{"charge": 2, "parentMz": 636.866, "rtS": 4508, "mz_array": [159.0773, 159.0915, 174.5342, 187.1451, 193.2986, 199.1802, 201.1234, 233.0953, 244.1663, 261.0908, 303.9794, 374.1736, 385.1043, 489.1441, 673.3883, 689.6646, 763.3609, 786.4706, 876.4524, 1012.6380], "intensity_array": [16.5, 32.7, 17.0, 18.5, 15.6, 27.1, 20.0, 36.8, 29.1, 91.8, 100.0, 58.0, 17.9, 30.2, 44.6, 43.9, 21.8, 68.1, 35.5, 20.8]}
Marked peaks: {"244.17": "y2", "673.39": "y6", "786.47": "y7", "1012.64": "y9", "261.09": "b2", "374.17": "b3", "233.10": "a2", "201.12": "internal-TV"}
Putative IDs:
- MELILTQTVPK: near certain
Modifications: none
Theoretical neutral mass: 1271.7159 Da
Matched intensity: 49%
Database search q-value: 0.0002
Protein's organism: Danio rerio
Order not fixed by the main ion series: M1-E2, T6-V9, P10-K11

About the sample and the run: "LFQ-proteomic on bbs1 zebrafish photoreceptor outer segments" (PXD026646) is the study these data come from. Species of origin: Danio rerio. Conditions of this sample: material: photoreceptor outer segments (retina); genotype: bbs1 knockout; time: adult, 5 months; extract: sucrose gradient enriched outer segments. The peptides come from proteins digested with trypsin. MS/MS on Q Exactive HF, fragmentation by HCD.